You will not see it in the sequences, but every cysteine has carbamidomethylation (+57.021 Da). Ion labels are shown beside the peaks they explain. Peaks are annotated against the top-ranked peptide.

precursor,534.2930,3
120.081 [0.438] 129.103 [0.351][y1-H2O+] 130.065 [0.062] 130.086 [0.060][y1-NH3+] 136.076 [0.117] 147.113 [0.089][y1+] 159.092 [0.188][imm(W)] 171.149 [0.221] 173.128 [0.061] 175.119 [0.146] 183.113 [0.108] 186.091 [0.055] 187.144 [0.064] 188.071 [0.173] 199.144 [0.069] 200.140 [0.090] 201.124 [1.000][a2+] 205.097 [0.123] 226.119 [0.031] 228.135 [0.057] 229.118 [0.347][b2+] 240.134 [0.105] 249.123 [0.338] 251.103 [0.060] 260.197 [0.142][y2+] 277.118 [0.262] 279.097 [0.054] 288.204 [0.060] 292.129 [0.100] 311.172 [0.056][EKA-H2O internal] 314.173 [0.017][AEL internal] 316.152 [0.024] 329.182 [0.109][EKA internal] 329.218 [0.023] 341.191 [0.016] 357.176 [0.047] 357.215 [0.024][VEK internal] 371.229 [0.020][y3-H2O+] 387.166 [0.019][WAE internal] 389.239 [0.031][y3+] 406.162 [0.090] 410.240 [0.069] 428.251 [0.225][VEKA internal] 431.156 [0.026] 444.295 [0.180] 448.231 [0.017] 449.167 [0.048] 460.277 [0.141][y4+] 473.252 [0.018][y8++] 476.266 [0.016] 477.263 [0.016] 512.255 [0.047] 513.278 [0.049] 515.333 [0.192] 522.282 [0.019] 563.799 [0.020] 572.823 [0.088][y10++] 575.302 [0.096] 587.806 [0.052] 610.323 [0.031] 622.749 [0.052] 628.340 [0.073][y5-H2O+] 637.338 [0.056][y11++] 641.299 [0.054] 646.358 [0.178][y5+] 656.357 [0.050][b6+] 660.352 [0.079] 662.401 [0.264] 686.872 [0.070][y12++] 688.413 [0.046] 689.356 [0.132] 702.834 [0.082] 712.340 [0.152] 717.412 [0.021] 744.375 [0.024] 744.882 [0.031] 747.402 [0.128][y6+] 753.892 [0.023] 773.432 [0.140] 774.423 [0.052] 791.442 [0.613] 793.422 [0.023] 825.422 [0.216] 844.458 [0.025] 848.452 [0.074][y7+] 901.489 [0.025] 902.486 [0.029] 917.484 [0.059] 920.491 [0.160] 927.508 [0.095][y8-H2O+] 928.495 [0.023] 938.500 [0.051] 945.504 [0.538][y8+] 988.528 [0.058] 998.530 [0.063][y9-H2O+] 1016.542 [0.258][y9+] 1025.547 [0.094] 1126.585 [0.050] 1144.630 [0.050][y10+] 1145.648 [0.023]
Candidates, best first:
1. DLVEKAPTTWAELK | very high, 99%
Mods: none
Calculated mass: 1599.8508 Da
Share of listed intensity explained: 41%
Bond coverage: 12 of 13
Order taken from the database: D1-L2

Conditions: The digestion used trypsin. Spectra were acquired by HCD fragmentation; the instrument was Q Exactive.